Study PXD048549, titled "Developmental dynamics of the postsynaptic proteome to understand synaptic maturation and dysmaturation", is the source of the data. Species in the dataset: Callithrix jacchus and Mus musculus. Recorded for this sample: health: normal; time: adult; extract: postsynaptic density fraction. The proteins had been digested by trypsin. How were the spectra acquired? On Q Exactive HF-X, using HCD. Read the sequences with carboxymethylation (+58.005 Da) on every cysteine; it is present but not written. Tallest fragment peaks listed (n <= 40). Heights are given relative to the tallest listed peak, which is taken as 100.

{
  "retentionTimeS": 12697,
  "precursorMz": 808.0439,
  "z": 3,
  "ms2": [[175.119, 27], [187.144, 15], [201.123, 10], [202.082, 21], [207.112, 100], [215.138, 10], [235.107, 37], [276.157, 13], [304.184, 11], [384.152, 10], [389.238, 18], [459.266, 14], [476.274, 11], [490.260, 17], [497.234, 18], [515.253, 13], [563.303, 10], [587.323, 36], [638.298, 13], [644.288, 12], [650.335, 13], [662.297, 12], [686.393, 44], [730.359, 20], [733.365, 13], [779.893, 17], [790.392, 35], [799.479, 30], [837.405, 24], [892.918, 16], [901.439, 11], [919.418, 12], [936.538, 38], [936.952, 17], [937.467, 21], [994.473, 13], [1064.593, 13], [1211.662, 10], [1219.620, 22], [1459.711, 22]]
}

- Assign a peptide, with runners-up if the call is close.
  SFNSNAQDVSCFQHLVQANVR (prob. 99%)

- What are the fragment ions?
  207.112: a_2 | 686.393: y_6 | 936.538: y_8 | 235.107: b_2 | 587.323: y_5 | 799.479: y_7 | 175.119: y_1 | 837.405: y_14++ | 1459.711: y_12 | 202.082: NS internal | 730.359: y_12++ | 936.952: y_16++ | 779.893: y_13++ | 892.918: y_15-NH3++ | 459.266: y_4 | 1064.593: y_9 | 901.439: y_15++ | 1211.662: y_10

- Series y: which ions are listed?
  y1, y4, y5, y6, y7, y8, y9, y10, y12, y13, y14, y15 and y16.